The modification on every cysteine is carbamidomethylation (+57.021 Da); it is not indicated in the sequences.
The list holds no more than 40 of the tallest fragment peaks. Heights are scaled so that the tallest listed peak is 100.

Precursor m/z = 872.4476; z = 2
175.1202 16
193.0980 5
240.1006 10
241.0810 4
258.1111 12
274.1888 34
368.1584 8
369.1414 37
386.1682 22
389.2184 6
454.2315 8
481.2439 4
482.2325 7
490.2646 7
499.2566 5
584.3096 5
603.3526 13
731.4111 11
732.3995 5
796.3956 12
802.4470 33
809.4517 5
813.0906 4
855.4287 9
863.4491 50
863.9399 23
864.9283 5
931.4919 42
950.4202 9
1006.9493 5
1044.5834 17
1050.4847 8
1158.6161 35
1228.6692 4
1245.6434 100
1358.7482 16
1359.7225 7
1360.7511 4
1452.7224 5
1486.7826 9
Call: QEQISNLEAQITDVR (prob. 0.99)
Modifications: none
Formula: C72H122N22O28
Calculated mass: 1742.8799 Da
Precursor error: +0.4 ppm
Bond coverage: 13 of 14
Protein match: Keratin, type I cytoskeletal 9 (KRT9, P35527)
Protein positions: 413-427
Species: Homo sapiens
Residues whose order the peaks leave open: Q1-E2
Annotated peaks: 175.1202 (y1) | 240.1006 (b2-H2O) | 241.0810 (b2-NH3) | 258.1111 (b2) | 274.1888 (y2) | 368.1584 (b3-H2O) | 369.1414 (b3-NH3) | 386.1682 (b3) | 389.2184 (y3) | 481.2439 (b4-H2O) | 482.2325 (b4-NH3) | 490.2646 (y4) | 499.2566 (b4) | 603.3526 (y5) | 731.4111 (y6) | 796.3956 (b7-NH3) | 802.4470 (y7) | 863.4491 (parent-H2O^2+) | 863.9399 (parent-NH3^2+) | 931.4919 (y8) | 1044.5834 (y9) | 1158.6161 (y10) | 1245.6434 (y11) | 1358.7482 (y12) | 1452.7224 (b13-H2O) | 1486.7826 (y13)

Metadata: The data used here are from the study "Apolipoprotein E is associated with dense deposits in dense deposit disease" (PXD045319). The sample was obtained from Homo sapiens. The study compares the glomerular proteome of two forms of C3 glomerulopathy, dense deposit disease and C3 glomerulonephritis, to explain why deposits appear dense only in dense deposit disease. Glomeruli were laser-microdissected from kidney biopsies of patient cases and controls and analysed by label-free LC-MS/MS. Sample conditions: material: laser-microdissected glomeruli (FFPE kidney biopsy); clinical group: C3 glomerulonephritis. enzyme=trypsin.